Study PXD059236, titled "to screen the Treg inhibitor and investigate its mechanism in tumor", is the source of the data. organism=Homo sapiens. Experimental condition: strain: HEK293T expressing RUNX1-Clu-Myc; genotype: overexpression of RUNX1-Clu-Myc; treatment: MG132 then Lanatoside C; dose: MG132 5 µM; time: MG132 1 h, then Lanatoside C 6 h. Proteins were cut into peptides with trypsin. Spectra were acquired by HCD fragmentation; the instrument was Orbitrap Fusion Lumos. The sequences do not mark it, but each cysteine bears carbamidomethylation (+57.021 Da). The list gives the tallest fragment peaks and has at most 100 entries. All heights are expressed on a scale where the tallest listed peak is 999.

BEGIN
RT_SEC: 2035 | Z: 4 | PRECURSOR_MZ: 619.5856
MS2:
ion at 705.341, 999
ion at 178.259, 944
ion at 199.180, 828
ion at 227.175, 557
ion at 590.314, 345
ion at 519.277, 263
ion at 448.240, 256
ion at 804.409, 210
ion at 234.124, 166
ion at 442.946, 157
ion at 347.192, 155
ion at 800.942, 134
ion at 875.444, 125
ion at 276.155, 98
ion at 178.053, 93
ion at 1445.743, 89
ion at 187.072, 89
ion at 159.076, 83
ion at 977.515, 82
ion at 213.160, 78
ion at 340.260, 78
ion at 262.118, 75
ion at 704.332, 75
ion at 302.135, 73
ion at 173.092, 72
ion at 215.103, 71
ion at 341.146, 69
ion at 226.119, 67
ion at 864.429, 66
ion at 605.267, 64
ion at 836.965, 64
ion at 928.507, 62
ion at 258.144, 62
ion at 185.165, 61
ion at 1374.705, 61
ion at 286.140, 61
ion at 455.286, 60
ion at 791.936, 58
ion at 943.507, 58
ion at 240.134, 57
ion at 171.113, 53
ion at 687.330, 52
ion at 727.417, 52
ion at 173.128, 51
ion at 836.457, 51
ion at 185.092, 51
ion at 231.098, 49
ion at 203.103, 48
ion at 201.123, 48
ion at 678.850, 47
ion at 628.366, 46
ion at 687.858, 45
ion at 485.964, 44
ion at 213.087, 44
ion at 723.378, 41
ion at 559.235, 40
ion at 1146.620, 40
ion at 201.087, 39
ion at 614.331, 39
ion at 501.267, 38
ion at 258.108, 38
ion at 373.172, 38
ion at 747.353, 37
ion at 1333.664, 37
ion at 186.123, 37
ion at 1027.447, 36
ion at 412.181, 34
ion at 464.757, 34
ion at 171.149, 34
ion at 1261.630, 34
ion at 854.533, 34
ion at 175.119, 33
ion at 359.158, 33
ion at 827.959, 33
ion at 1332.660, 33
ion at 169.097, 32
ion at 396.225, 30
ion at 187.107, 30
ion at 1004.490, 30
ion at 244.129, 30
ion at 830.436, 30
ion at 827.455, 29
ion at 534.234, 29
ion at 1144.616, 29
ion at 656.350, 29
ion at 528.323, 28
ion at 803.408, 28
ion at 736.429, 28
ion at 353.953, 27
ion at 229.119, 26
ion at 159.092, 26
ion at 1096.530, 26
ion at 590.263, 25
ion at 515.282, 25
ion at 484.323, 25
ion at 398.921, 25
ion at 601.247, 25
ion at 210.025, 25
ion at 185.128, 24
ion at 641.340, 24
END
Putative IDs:
- LILN(+0.98)GKTLKGETTTEAVDAATAEK | very high, 98%
Modified residues: deamidation on N4 | Species: Streptococcus sp.
Labelled peaks:
m/z 705.341: y7
m/z 199.180: a2
m/z 227.175: b2
m/z 590.314: y6
m/z 519.277: y5
m/z 448.240: y4
m/z 804.409: y8
m/z 347.192: y3
m/z 800.942: b15 2+
m/z 875.444: y9
m/z 276.155: y2
m/z 187.072: GE internal
m/z 159.076: GE-CO internal
m/z 340.260: b3
m/z 302.135: TEA internal
m/z 173.092: AT internal
m/z 215.103: VD internal
m/z 226.119: AAT-H2O internal
m/z 836.965: b16 2+ M+1
m/z 258.144: y2-H2O
m/z 286.140: LN(+0.98)G internal
m/z 455.286: b4
m/z 791.936: b15-H2O 2+
m/z 943.507: b18 2+
m/z 171.113: AV internal
m/z 687.330: y7-H2O
m/z 727.417: b14-H2O 2+
m/z 836.457: b16 2+
m/z 185.092: TT-H2O internal
m/z 231.098: ET internal
m/z 203.103: TT internal
m/z 201.123: LN(+0.98)-CO internal
m/z 213.087: ET-H2O internal
m/z 201.087: EA internal
m/z 501.267: y5-H2O
m/z 258.108: DAA internal
m/z 373.172: ATAE internal
m/z 747.353: y15 2+
m/z 186.123: GK internal
m/z 854.533: b8
m/z 359.158: DAAT internal
m/z 827.959: b16-H2O 2+ M+1
m/z 187.107: VD-CO internal
m/z 1004.490: y10
m/z 244.129: AAT internal
m/z 827.455: b16-H2O 2+
m/z 736.429: b14 2+
m/z 229.119: LN(+0.98) internal